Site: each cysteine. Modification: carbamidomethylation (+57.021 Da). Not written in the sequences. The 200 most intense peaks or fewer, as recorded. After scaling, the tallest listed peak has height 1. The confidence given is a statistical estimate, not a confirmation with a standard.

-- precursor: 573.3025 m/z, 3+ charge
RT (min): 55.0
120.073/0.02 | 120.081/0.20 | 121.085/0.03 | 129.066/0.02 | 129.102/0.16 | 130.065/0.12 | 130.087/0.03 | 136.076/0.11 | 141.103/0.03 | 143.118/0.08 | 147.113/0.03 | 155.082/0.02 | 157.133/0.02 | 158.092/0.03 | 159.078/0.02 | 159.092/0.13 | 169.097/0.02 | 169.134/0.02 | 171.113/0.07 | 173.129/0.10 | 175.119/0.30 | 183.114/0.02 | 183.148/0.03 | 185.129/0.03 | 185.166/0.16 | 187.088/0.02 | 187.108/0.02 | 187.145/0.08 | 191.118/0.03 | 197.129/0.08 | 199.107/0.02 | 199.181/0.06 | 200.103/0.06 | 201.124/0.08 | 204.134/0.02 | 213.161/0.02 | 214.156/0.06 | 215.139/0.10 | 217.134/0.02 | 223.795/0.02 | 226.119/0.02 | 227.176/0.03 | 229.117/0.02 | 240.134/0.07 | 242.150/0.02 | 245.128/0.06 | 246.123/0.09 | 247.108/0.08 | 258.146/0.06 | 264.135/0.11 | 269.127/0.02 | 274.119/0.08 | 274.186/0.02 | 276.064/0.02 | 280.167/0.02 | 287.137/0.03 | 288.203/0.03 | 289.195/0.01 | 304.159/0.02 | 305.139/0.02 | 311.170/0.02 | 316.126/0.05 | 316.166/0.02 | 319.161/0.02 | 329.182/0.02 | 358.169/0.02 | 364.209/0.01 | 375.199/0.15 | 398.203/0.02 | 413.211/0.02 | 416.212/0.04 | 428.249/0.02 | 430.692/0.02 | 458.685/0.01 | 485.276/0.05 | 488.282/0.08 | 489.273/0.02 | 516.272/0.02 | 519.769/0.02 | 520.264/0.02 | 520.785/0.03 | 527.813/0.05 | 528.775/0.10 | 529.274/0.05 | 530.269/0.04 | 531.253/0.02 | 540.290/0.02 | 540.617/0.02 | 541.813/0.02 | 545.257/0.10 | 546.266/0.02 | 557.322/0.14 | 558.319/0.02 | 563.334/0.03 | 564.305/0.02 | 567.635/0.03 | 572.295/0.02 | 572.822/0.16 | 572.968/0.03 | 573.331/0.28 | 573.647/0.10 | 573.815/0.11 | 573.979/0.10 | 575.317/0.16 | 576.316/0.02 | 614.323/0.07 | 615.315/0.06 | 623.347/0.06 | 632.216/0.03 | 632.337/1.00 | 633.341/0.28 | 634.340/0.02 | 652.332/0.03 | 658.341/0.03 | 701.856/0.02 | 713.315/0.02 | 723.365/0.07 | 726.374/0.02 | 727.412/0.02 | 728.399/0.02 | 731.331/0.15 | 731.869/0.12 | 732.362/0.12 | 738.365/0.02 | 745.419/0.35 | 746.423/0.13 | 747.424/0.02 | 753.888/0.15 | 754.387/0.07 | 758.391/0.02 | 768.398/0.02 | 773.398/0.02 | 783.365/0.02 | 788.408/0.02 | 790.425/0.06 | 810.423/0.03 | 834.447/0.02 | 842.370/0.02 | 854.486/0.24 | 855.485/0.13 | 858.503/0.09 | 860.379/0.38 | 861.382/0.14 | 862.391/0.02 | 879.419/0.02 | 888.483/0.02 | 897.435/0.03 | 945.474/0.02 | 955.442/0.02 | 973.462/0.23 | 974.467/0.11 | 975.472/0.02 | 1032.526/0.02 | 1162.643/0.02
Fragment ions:
143.118,int LG-CO
157.133,int LA-CO
158.092,y1-NH3
159.078,int SA
159.092,imm W
171.113,int LG
173.129,int SL-CO
175.119,y1
183.114,int SL-H2O
185.129,int LA
199.107,b2-NH3
199.181,int IL-CO
201.124,int SL
227.176,int IL
240.134,int LGS-H2O
258.146,int LGS
287.137,y2-NH3
304.159,y2
316.126,int EW
329.182,int GSLA
358.169,y3-NH3
364.209,y7-H2O^2+
375.199,y3
398.203,b4-H2O
416.212,b4
430.692,b7^2+
485.276,y9-H2O^2+
488.282,y4
545.257,b5
575.317,y5
576.316,y5 M+1
614.323,y6-H2O
615.315,y6-NH3
632.337,y6
633.341,y6 M+1
634.340,y6 M+2
727.412,y7-H2O
728.399,y7-NH3
731.331,b6
745.419,y7
746.423,y7 M+1
747.424,y7 M+2
842.370,b7-H2O
858.503,y8
860.379,b7
861.382,b7 M+1
862.391,b7 M+2
945.474,a8
955.442,b8-H2O
973.462,b8
974.467,b8 M+1
975.472,b8 M+2
Candidate sequences:
1. KSAEEWEILGSLAER - 0.90
Modifications: none
Elemental formula: C75H120N20O26
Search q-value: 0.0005
Order not shown by the fragments: K1-E4

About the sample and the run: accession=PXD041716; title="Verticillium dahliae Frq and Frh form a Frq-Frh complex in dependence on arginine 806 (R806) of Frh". Species: Verticillium dahliae JR2. Recorded for this sample: strain: JR2; material: mycelium; medium: simulated xylem medium (liquid); time: 2 days. Digestion enzyme: trypsin. Fragmentation by HCD; spectra measured on Q Exactive HF.